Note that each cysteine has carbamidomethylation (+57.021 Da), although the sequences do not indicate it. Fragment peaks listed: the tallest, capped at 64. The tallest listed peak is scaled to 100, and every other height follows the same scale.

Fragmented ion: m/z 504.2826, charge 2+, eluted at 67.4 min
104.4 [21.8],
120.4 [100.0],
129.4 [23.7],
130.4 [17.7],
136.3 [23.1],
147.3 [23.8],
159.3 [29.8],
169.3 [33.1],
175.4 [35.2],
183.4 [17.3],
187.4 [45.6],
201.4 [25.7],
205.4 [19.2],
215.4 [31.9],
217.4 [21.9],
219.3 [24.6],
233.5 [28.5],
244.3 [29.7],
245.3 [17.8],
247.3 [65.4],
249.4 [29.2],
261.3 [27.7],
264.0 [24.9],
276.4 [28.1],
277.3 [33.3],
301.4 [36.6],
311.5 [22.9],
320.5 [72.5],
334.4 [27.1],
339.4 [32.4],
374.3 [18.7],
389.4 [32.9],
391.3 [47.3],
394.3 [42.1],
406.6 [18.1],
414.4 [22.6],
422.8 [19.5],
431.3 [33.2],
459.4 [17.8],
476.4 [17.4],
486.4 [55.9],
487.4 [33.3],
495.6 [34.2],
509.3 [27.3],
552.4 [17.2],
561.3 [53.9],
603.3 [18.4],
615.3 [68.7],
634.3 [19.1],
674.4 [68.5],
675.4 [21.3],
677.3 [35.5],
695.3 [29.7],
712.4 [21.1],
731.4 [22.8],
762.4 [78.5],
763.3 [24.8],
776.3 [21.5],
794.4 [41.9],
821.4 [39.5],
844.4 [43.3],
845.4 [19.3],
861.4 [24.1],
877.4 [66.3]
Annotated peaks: 147.3 [y1]; 244.3 [y2]; 301.4 [y3]; 414.4 [y4]; 561.3 [y5]; 674.4 [y6]; 821.4 [y7]; 861.4 [b8]; 495.6 [p-H2O++]; 675.4 [y6 13C]
Likeliest peptide: [Acetyl]-SGFIFIGPK (0.75)
Neutral mass: 1006.551 Da

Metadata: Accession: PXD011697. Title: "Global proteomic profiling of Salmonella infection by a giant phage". Biological source: Salmonella phage SPN3US. Recorded for this sample: material: cells; medium: M9CA medium with glucose. Proteolytic enzyme: trypsin. For these measurements the instrument was Orbitrap Fusion Lumos. Low-resolution MS/MS; allow 0.5 m/z on fragment masses.